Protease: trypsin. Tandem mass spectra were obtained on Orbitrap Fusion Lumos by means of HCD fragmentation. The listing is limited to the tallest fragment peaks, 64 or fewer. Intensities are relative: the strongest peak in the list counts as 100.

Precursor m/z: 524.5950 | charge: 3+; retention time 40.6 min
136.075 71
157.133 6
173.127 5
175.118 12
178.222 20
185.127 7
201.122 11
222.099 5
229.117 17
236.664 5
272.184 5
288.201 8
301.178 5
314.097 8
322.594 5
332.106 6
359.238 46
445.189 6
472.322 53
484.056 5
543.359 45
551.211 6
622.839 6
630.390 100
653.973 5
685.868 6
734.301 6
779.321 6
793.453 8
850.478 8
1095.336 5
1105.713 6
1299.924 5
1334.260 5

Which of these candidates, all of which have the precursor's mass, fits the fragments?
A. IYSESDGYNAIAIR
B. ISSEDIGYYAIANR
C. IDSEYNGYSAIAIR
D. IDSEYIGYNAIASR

IDSEYNGYSAIAIR (C). Matched b and y ions: 7 for A, 2 for B, 13 for C and 3 for D.

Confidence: secure
Fragment matches:
| m/z | ion |
|---|---|
| 136.075 | immonium Y |
| 157.133 | int(AI-CO) |
| 175.118 | y1+ |
| 185.127 | int(AI) |
| 201.122 | a2+ |
| 229.117 | b2+ |
| 236.664 | y4++ |
| 272.184 | y5++ |
| 288.201 | y2+ |
| 314.097 | int(DSE-H2O) |
| 332.106 | int(DSE) |
| 359.238 | y3+ |
| 445.189 | b4+ |
| 472.322 | y4+ |
| 543.359 | y5+ |
| 630.390 | y6+ |
| 779.321 | b7+ |
| 793.453 | y7+ |
| 850.478 | y8+ |